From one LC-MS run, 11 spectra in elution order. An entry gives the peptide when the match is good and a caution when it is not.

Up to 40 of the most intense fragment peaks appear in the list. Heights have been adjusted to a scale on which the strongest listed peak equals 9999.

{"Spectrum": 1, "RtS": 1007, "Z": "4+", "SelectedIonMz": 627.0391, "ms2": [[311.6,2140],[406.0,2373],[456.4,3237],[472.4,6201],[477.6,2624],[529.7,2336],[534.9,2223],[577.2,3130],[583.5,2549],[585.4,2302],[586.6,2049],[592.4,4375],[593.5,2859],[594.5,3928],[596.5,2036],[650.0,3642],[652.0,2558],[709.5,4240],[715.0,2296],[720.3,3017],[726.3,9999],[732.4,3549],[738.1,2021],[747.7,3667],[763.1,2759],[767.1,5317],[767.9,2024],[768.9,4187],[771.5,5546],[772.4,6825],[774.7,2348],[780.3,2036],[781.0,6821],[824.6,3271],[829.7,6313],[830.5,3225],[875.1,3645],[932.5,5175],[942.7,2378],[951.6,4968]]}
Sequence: QAKPSKDTDDDDEDDEDKPLVK via the M+2 peak
Confidence: 95%
Alternative assignments: nothing close
Monoisotopic mass: 2502.1246 Da
Matched peaks: 456.4 [y4] | 472.4 [y8(2+)] | 594.5 [y10(2+)] | 652.0 [y11(2+)] | 709.5 [y12(2+)] | 726.3 [y19(3+)] | 767.1 [y13(2+)] | 768.9 [y20(3+)] | 781.0 [b14(2+)] | 824.6 [y14(2+)] | 875.1 [y15(2+)] | 932.5 [y16(2+)]

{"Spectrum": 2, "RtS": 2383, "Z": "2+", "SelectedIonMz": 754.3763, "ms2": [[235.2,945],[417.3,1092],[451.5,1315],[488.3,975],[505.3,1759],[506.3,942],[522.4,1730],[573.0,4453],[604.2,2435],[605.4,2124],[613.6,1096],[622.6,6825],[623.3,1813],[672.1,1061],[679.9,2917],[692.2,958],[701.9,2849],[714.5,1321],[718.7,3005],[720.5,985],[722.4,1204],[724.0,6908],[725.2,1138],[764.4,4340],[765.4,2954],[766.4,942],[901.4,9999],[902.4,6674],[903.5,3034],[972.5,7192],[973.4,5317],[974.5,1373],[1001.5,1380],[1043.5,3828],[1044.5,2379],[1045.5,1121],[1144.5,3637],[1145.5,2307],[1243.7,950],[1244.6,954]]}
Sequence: YVVTAAHC(+57.02)VSAATR via the M+2 peak
Confidence: 90%
Alternative assignments: nothing close
Monoisotopic mass: 1504.7456 Da
Matched peaks: 235.2 [a2] | 451.5 [y8(2+)] | 488.3 [y5-NH3] | 505.3 [y5] | 522.4 [y10(2+)] | 573.0 [y11(2+)] | 604.2 [y6] | 622.6 [y12(2+)] | 672.1 [y13(2+)] | 764.4 [y7] | 901.4 [y8] | 972.5 [y9] | 973.4 [y9 13C] | 1001.5 [b9] | 1043.5 [y10] | 1044.5 [y10 13C] | 1144.5 [y11] | 1145.5 [y11 13C] | 1243.7 [y12]

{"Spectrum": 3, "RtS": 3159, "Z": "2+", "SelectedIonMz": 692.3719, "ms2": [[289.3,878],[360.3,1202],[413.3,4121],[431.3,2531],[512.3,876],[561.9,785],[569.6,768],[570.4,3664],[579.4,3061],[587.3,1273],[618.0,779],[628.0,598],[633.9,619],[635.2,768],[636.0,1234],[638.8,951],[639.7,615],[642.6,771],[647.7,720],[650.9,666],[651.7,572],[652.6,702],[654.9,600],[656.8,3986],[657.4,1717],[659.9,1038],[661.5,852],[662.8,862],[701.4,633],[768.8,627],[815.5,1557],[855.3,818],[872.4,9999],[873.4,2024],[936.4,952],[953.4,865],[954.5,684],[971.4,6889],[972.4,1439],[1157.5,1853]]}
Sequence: LIE(+57.02)VGNNGVAAGGR
Confidence: 90%
Alternative assignments: nothing close
Monoisotopic mass: 1382.7266 Da
Matched peaks: 289.3 [y3] | 360.3 [y4] | 413.3 [b3] | 431.3 [y5] | 512.3 [b4] | 570.4 [y12-H2O(2+) or y7-NH3] | 579.4 [y12(2+)] | 587.3 [y7] | 636.0 [y13(2+)] | 701.4 [y8] | 815.5 [y9] | 855.3 [y10-NH3] | 872.4 [y10] | 873.4 [y10 13C] | 936.4 [b9-NH3] | 953.4 [b9] | 971.4 [y11] | 972.4 [y11 13C] | 1157.5 [y12]

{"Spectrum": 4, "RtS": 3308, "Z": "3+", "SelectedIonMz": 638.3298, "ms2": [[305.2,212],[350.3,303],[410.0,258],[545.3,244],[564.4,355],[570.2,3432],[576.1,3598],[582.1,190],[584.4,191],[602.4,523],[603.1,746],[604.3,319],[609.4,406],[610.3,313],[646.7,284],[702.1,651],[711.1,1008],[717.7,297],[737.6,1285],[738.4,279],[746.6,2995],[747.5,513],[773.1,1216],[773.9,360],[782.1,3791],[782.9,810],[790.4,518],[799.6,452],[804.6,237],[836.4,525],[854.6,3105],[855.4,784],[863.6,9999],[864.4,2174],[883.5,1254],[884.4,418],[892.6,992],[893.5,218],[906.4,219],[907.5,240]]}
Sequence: SVYAAEERVAGGYKFHK via the M+1 peak
Confidence: 99%
Alternative assignments: nothing close
Monoisotopic mass: 1910.9639 Da; Taxon: Drosophila melanogaster
Matched peaks: 350.3 [b3] | 576.1 [y15(3+)] | 711.1 [y12(2+)] | 737.6 [y13-H2O(2+)] | 746.6 [y13(2+)] | 773.1 [y14-H2O(2+)] | 782.1 [y14(2+)] | 836.4 [y7] | 854.6 [y15-H2O(2+)] | 863.6 [y15(2+)] | 883.5 [b16(2+)] | 906.4 [b8] | 907.5 [y8]

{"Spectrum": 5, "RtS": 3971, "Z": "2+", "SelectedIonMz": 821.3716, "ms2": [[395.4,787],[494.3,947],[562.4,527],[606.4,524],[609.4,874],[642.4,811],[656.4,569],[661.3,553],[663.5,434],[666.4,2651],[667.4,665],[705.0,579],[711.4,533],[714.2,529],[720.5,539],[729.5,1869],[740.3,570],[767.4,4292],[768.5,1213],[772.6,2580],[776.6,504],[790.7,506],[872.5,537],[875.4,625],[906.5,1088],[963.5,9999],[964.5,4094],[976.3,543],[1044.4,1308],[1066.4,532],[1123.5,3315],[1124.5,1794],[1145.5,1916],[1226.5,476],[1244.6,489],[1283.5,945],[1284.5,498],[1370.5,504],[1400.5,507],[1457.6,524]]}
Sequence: unknown

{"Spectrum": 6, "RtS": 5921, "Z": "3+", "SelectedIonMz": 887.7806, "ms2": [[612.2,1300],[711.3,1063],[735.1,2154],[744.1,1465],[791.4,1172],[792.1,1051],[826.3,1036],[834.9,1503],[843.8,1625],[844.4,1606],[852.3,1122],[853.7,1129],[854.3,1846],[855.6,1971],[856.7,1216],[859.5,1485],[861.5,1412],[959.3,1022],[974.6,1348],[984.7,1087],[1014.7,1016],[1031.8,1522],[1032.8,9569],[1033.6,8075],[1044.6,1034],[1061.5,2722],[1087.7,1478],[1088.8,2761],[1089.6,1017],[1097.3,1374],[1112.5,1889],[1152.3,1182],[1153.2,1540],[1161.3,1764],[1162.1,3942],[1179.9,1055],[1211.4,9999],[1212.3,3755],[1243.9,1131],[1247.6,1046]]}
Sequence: FTHLQHLPFTYTISLNNDSGAQR via the M+1 peak
Confidence: 90%
Alternative assignments: nothing close
Monoisotopic mass: 2659.3143 Da; Taxon: Drosophila melanogaster
Matched peaks: 612.2 [b10(2+)] | 735.1 [b12-H2O(2+)] | 744.1 [b12(2+)] | 859.5 [b7-H2O] | 861.5 [y8] | 974.6 [y9 or b8] | 1014.7 [b17(2+)] | 1044.6 [y10-NH3] | 1061.5 [y10] | 1179.9 [b21(2+)] | 1243.9 [b22(2+)]

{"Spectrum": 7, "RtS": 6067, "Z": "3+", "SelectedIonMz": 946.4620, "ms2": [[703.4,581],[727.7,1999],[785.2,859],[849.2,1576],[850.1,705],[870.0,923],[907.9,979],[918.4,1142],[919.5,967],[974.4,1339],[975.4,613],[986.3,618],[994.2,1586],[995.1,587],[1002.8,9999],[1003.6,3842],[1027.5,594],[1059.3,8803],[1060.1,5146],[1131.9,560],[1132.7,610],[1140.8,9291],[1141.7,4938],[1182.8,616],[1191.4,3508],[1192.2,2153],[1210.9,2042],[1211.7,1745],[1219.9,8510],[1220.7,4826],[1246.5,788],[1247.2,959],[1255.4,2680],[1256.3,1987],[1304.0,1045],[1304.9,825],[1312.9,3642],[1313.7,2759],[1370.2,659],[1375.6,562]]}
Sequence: VNDAGTYIC(+57.02)FQDNGVRPALEH(+57.02)YIK
Confidence: 35%
Alternative assignments: VNDAGTYIC(+57.02)FQDNGVRPALE(+57.02)HYIK (30%)
The site of the modification is ambiguous.
Matched peaks for the first candidate: 703.4 [b7-H2O] | 727.7 [y12(2+)] | 785.2 [y13(2+)] | 849.2 [y14(2+)] | 1002.8 [y16(2+)] | 1027.5 [y8] | 1059.3 [y17(2+)] | 1140.8 [y18(2+)] | 1191.4 [y19(2+)] | 1219.9 [y20(2+)] | 1255.4 [y21(2+)] | 1312.9 [y22(2+)]

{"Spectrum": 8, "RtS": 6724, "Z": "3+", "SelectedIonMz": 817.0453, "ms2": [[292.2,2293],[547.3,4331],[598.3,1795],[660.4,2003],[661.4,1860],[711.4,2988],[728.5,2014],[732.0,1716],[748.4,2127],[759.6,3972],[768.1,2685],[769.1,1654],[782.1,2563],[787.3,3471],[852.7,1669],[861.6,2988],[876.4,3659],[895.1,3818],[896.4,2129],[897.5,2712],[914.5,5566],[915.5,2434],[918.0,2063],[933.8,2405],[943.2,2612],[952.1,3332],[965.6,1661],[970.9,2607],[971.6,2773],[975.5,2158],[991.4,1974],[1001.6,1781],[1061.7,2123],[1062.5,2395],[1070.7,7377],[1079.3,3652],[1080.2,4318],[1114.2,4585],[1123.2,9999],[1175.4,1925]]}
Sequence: VSAGNSVLWSC(+57.02)GQQVQSNPSASW
Confidence: 90%
Alternative assignments: nothing close
Monoisotopic mass: 2448.1128 Da; Taxon: Drosophila melanogaster; Termini: one end was not made by the enzyme
Matched peaks: 292.2 [y2] | 547.3 [y5] | 598.3 [b7-NH3] | 711.4 [b8-NH3] | 728.5 [b8] | 748.4 [y7] | 787.3 [b15(2+)] | 876.4 [y8] | 895.1 [b17(2+)] | 896.4 [b9-H2O] | 897.5 [b9-NH3] | 914.5 [b9] | 915.5 [b9 13C] | 943.2 [b18-H2O(2+)] | 952.1 [b18(2+)] | 975.5 [y9] | 991.4 [b19-H2O(2+)] | 1001.6 [b10] | 1070.7 [b21-H2O(2+)] | 1079.3 [b21(2+)] | 1114.2 [b22-H2O(2+)] | 1123.2 [b22(2+)]

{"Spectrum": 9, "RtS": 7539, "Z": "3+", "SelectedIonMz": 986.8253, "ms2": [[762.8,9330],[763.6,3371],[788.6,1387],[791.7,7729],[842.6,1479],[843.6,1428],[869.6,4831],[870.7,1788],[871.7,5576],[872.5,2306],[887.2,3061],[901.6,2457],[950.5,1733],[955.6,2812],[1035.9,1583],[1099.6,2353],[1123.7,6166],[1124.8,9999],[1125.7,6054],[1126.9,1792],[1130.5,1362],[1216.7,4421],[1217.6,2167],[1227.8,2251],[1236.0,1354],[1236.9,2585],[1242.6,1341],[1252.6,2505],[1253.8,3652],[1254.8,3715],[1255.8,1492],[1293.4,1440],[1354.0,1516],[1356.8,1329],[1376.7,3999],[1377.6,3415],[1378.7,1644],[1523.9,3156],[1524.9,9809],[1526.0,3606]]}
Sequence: FAFHDGLISEVC(+57.02)PQEQETPWVLNIK via the M+1 peak
Confidence: 90%
Alternative assignments: nothing close
Monoisotopic mass: 2956.4429 Da
Matched peaks: 788.6 [b7] | 791.7 [y13(2+)] | 869.6 [y7] | 870.7 [y7 13C] | 871.7 [y14(2+)] | 901.6 [b8] | 1099.6 [b10-H2O or y9] | 1216.7 [b11] | 1217.6 [b11 13C] | 1227.8 [y10] | 1236.0 [b21(2+)] | 1356.8 [y11] | 1376.7 [b12] | 1377.6 [b12 13C]

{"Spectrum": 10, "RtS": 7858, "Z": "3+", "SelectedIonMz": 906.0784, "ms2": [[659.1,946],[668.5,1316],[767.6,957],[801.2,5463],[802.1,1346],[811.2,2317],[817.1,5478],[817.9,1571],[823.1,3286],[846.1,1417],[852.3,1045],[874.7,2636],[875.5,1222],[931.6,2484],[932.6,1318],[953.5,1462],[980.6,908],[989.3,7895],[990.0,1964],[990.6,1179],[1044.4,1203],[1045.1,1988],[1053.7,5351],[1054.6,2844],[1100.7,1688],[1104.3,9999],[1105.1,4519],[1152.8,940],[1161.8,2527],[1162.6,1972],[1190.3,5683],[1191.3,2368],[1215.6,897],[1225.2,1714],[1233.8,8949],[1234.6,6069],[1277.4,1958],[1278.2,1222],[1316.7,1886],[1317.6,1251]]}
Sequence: YSSGDTEDNFGQVTDFWVH(+57.02)VLDK
Confidence: 40%
Alternative assignments: YSSGDTEDNFGQVTDFWVHVLD(+57.02)K (35%)
The site of the modification is ambiguous.
Matched peaks for the first candidate: 659.1 [y10(2+)] | 668.5 [y5] | 767.6 [y6] | 801.2 [y13(2+)] | 823.1 [y21(3+)] | 874.7 [y14(2+)] | 931.6 [y15(2+)] | 953.5 [y7] | 989.3 [y16(2+)] | 1053.7 [y17(2+)] | 1100.7 [y8] | 1104.3 [y18(2+)] | 1161.8 [y19(2+)] | 1190.3 [y20(2+)] | 1215.6 [y9] | 1233.8 [y21(2+)] | 1277.4 [y22(2+)] | 1316.7 [y10] | 1317.6 [y10 13C]

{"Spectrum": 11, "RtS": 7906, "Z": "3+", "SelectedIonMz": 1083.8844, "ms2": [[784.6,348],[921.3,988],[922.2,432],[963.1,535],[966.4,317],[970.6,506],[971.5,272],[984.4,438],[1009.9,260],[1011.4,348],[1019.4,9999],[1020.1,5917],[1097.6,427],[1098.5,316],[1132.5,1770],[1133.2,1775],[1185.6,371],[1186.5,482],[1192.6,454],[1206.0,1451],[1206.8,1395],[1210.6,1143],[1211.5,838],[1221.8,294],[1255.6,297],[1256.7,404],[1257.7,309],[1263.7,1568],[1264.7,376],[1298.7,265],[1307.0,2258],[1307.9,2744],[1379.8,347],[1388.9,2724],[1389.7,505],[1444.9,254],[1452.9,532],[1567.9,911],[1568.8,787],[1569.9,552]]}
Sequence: DEVQYSDFILPVC(+57.02)LPTLASQHNN(+0.98)IFLGR via the M+2 peak
Confidence: 40%
Alternative assignments: DEVQYSDFILPVC(+57.02)LPTLASQHNNIFLGR via the M+3 peak (30%); DEVQYSDFILPVC(+57.02)LPTLASQHN(+0.98)NIFLGR via the M+2 peak (20%)
The 1 Da shift has two readings: isotope or deamidation.
Taxon: Drosophila melanogaster
Matched peaks for the first candidate: 921.3 [y16(2+)] | 966.4 [b8-H2O] | 984.4 [b8] | 1019.4 [y18(2+)] | 1097.6 [b9] | 1098.5 [b9 13C] | 1132.5 [y20(2+)] | 1186.5 [y10] | 1192.6 [b10-H2O] | 1206.0 [y21(2+)] | 1210.6 [b10] | 1211.5 [b10 13C] | 1263.7 [y22(2+)] | 1307.0 [y23(2+)] | 1388.9 [y24(2+)]

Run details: Sample source (organism): Drosophila melanogaster. Larvae expressing UAS-Ihog-RFP or UAS-RFP (act-Gal4, Gal80ts, 18 h); RFP-Trap agarose immunoprecipitation; single SDS-PAGE gel slice, in-gel trypsin digestion; nanoLC C18 150 min gradient; LTQ-Orbitrap Velos DDA top20 CID. Conditions of this sample: material: whole larvae; genotype: act-Gal4, Gal80ts > UAS-Ihog-RFP; treatment: RFP-Trap pull-down of Ihog-RFP; time: 18 h transgene expression; extract: RFP-Trap immunoprecipitate. The enzyme used for digestion was trypsin. These are CID spectra acquired on LTQ Orbitrap Velos. Fragment tolerance: 0.5 m/z.